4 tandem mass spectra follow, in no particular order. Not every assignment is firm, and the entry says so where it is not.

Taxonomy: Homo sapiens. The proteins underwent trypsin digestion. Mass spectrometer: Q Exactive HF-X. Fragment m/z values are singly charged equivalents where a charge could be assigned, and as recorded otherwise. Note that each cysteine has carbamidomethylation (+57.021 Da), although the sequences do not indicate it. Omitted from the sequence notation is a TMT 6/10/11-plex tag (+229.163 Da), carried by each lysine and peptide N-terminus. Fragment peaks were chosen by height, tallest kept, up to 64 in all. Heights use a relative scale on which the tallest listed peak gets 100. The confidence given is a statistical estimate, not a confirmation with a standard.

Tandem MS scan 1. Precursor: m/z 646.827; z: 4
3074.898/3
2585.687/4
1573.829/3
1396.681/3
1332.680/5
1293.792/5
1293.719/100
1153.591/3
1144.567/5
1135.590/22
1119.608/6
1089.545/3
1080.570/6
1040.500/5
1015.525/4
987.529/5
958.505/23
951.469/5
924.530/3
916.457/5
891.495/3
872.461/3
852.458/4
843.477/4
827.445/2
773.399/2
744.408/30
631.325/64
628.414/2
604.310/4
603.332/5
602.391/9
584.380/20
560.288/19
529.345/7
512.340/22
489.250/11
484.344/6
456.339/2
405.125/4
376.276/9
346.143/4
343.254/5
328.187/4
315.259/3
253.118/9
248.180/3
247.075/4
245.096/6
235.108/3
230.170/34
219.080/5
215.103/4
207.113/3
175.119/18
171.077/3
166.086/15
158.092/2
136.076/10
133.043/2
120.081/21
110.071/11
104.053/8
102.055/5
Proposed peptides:
1. SGDAAIVDMVP(ox)GKPMCVESF, 85%
2. SGDAAIVDMVPGKPM(ox)CVESF, 5%
3. SGDAAIVDMVPGKP(ox)MCVESF, 5%
Positional isomers that this scan does not fully resolve.
Peak labels, assuming the first: 102.055 (Imm-E); 104.053 (Imm-M); 120.081 (Imm-F); 133.043 (Imm-C(cam)); 166.086 (y1); 230.170 (cleaved tag); 235.108 (y2-H2O); 253.118 (y2); 328.187 (internal IVD); 346.143 (internal VDM); 489.250 (b3); 512.340 (internal GKP); 560.288 (b4); 603.332 (a5); 631.325 (b5); 744.408 (b6); 843.477 (b7); 916.457 (internal P(ox)GKPMC); 958.505 (b8); 1089.545 (b9); 1396.681 (y10)

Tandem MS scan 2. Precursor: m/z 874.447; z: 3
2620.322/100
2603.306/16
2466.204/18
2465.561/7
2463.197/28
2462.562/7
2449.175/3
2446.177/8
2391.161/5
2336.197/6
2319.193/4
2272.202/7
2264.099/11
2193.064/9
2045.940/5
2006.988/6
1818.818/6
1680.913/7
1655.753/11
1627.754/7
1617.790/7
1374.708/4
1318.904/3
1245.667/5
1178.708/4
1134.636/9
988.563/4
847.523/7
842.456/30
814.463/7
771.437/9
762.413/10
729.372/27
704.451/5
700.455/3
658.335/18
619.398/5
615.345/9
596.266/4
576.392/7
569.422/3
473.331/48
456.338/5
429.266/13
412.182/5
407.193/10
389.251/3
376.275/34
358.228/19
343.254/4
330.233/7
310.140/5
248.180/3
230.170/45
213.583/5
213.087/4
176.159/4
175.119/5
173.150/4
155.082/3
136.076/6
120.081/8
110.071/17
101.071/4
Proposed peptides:
1. QAWFIENEEQEYVQTVK with a sodium ion in place of a proton (+21.982 Da) (unlocalised), 90%
Peak labels: 101.071 (Imm-Q); 120.081 (Imm-F); 136.076 (Imm-Y); 230.170 (cleaved tag); 330.233 (a1); 358.228 (b1); 376.275 (y1); 429.266 (b2); 576.392 (y3); 615.345 (b3); 704.451 (y4); 762.413 (b4); 1374.708 (y9); 1617.790 (y11); 1627.754 (a11); 1655.753 (b11); 1818.818 (b12); 2006.988 (y14); 2045.940 (b14); 2193.064 (y15); 2264.099 (y16)

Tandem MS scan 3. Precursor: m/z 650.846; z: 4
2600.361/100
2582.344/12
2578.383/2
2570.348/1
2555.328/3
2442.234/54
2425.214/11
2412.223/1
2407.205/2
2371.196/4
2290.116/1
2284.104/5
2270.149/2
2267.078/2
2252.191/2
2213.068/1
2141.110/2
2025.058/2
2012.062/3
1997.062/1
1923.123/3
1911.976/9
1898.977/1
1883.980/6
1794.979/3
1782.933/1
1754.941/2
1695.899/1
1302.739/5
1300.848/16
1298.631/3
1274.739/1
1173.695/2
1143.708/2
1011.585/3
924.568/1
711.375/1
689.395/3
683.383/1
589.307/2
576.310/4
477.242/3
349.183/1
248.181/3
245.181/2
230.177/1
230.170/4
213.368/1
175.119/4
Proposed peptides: unassigned

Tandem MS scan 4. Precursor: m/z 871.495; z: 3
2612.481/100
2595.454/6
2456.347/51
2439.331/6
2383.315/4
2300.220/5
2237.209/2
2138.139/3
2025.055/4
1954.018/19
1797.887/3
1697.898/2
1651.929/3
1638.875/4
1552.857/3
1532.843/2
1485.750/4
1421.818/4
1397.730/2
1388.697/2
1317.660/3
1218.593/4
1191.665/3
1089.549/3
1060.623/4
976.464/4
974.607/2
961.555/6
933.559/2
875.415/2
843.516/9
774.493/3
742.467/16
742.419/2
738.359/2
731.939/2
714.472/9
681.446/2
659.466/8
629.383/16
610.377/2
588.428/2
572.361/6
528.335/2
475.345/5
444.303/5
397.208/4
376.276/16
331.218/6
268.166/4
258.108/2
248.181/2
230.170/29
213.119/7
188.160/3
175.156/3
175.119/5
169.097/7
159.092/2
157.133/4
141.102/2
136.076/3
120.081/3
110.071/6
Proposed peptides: no confident match